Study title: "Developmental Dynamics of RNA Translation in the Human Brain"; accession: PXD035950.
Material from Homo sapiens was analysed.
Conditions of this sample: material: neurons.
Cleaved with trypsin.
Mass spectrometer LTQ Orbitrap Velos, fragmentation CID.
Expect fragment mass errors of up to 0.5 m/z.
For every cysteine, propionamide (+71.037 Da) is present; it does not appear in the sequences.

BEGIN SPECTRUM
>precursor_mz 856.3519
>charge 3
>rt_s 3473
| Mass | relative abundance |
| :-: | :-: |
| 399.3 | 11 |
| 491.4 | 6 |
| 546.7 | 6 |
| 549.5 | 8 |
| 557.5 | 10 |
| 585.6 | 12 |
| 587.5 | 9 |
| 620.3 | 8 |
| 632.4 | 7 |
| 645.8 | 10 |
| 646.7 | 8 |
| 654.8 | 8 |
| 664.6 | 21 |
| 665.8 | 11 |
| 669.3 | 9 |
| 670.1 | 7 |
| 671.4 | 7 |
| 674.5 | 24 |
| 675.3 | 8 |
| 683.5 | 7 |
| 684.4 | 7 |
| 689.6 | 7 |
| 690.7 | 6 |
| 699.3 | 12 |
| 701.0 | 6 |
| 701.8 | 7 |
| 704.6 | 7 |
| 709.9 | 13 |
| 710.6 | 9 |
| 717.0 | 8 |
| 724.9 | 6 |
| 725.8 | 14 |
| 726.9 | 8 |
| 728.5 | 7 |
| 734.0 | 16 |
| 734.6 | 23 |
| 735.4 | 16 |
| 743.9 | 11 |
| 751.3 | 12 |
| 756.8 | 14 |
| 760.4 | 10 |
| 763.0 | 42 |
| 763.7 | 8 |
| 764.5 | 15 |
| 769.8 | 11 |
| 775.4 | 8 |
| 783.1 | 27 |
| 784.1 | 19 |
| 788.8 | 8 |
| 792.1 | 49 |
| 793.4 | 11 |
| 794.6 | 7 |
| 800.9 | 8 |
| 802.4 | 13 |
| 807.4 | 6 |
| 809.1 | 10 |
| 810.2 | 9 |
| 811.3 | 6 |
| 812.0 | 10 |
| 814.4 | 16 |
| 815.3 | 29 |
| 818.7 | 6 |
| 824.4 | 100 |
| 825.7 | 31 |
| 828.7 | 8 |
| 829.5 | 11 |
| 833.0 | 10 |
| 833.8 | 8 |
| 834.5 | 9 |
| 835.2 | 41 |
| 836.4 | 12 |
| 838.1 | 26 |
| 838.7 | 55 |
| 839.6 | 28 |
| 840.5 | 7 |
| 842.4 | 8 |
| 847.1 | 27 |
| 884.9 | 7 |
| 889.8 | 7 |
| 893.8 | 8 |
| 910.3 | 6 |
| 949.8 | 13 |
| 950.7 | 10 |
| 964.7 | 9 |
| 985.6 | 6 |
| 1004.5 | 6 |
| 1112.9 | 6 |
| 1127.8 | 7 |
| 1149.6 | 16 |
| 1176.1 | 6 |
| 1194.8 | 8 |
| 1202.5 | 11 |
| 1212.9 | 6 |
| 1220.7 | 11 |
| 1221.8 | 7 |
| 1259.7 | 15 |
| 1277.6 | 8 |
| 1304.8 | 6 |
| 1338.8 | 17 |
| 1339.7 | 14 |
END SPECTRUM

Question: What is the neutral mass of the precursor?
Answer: 2566.034 Da, which is the difference m/z − 1.00728 multiplied by 3.

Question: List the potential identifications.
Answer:
1. FVDEEDGGDGQAGPDEGEVDSCLR: firm, 99%

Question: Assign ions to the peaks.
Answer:
ion	m/z
b4	491.4
y4	549.5
b5	620.3
y5	664.6
y5 iso1	665.8
y12^2	674.5
y13^2	709.9
y15^2	802.4
b17^2	838.7
b11	1149.6
b12	1220.7
b12 iso1	1221.8
b13	1277.6

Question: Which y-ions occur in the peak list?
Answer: y4, y5, y12, y13 and y15.

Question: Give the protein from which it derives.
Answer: Actin-related protein 2/3 complex subunit 5 (ARPC5, O15511), residues 24 to 47.